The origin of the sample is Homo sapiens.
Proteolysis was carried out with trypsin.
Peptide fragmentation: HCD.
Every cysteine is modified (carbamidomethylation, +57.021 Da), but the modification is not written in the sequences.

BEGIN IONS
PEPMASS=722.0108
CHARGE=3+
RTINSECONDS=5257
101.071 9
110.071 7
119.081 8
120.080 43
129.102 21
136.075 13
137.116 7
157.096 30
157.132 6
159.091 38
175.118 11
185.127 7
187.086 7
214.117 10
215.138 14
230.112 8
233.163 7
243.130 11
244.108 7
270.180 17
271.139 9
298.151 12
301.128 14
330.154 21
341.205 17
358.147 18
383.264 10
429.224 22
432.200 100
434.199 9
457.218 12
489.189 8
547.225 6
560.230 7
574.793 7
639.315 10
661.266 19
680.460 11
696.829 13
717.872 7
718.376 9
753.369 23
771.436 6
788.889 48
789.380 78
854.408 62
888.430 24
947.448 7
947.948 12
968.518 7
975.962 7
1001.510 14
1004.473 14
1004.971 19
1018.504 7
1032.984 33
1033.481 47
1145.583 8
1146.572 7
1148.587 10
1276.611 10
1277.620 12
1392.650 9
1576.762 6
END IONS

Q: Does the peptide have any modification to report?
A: Negative.

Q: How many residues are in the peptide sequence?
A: 19 amino acid residues.

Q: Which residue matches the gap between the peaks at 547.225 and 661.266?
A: The two peaks differ by 114.041; this matches asparagine (N), residue mass 114.043.

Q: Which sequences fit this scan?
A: VGGGWMALDEFLVKNDPCR (secure, 99%)

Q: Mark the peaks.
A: 120.080 = Imm-F; 129.102 = a2; 157.096 = b2; 157.132 = int(AL-CO); 159.091 = Imm-W; 175.118 = y1; 185.127 = int(AL); 214.117 = b3; 244.108 = int(GW); 271.139 = b4; 301.128 = int(GGW); 358.147 = int(GGGW); 429.224 = a5; 432.200 = y3; 457.218 = b5; 547.225 = y4; 574.793 = y9++; 639.315 = y10++; 661.266 = y5; 696.829 = y11++; 753.369 = y12++; 788.889 = y13++; 854.408 = y14++; 888.430 = y7; 947.448 = y15++; 947.948 = y15++ 13C; 975.962 = y16++; 1001.510 = y8; 1004.473 = y17++; 1004.971 = y17++ 13C; 1032.984 = y18++; 1033.481 = y18++ 13C; 1148.587 = y9; 1276.611 = b12; 1277.620 = y10; 1392.650 = y11; 1576.762 = y13

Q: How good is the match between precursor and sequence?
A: Using the theoretical m/z of 722.0153, one obtains an error of -6.3 ppm.

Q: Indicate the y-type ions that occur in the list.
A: y1, y3, y4, y5, y7, y8, y9, y10, y11, y12, y13, y14, y15, y16, y17 and y18.